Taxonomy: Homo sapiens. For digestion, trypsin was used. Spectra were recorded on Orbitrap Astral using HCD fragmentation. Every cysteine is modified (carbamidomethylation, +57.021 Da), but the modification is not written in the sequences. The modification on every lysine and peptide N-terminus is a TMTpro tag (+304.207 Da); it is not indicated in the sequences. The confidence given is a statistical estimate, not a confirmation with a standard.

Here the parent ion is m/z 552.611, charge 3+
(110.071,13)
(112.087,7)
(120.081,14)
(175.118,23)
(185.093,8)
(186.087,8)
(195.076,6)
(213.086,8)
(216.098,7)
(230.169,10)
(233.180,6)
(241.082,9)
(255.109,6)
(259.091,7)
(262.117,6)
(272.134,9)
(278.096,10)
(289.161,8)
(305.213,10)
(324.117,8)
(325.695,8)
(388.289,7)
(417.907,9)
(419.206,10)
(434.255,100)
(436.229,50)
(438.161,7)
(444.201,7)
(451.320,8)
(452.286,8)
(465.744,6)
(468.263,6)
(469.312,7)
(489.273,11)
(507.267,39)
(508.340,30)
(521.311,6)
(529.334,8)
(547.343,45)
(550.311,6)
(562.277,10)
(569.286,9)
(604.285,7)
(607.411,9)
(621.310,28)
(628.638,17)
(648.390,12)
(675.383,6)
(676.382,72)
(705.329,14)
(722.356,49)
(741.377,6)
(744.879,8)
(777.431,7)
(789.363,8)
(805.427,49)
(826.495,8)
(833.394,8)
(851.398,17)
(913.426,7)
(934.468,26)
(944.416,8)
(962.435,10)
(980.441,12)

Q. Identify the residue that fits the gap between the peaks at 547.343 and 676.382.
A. A difference of 129.039 is observed; it matches glutamate (E), residue mass 129.043.

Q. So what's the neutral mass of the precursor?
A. 1654.811 Da, from (m/z − 1.00728) × 3.

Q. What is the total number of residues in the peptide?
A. The peptide is 11 residues long.

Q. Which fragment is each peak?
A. {"175.118": "y1", "289.161": "y2", "436.229": "y3", "507.267": "y4", "621.310": "y5", "722.356": "y6", "851.398": "y7", "980.441": "y8", "434.255": "b1", "547.343": "b2", "676.382": "b3", "805.427": "b4", "934.468": "b5", "272.134": "y2-NH3", "419.206": "y3-NH3", "604.285": "y5-NH3", "705.329": "y6-NH3", "833.394": "y7-H2O", "962.435": "y8-H2O", "529.334": "b2-H2O", "648.390": "a3", "777.431": "a4", "186.087": "int(NA)", "216.098": "int(TN)", "241.082": "int(EE-H2O)", "259.091": "int(EE)", "262.117": "int(FN)", "112.087": "immonium R-NH3", "120.081": "immonium F", "305.213": "whole tag"}

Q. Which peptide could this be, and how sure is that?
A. ELEEETNAFNR
Confidence: 0.99

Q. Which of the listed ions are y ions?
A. y1, y2, y3, y4, y5, y6, y7 and y8.

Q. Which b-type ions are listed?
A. b1, b2, b3, b4 and b5.